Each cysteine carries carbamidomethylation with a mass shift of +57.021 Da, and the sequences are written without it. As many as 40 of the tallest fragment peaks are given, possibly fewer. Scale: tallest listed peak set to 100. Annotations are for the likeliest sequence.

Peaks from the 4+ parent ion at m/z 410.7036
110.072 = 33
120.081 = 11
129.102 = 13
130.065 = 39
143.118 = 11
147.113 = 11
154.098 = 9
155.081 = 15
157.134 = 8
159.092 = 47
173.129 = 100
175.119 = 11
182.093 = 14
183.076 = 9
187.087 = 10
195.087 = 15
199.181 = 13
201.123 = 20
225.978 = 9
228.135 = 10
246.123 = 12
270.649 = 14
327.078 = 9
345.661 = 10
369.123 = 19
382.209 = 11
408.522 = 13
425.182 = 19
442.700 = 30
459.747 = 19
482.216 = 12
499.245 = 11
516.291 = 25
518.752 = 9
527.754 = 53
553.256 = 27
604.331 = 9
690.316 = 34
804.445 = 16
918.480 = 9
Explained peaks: 110.072 -> immonium H; 120.081 -> immonium F; 159.092 -> immonium W; 173.129 -> internal LS-CO; 175.119 -> y1; 182.093 -> b2-H2O; 183.076 -> b2-NH3; 195.087 -> internal GH; 201.123 -> internal LS; 228.135 -> internal GLG; 345.661 -> y5^2+; 382.209 -> b4-H2O; 442.700 -> y7^2+; 482.216 -> y3; 499.245 -> y8^2+; 527.754 -> y9^2+; 553.256 -> y4; 690.316 -> y5
Peptide candidates:
#1 QALSWGLGHHAFCR (prob. 0.99)
Molecular formula: C73H106N24O18S | Mass error: +0.9 ppm | Bonds covered: 7 of 13 | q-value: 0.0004

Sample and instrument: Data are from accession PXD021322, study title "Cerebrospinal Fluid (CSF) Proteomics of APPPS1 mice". The sample was taken from Mus musculus. Proteolytic enzyme: trypsin. Spectra were recorded on Q Exactive using HCD fragmentation.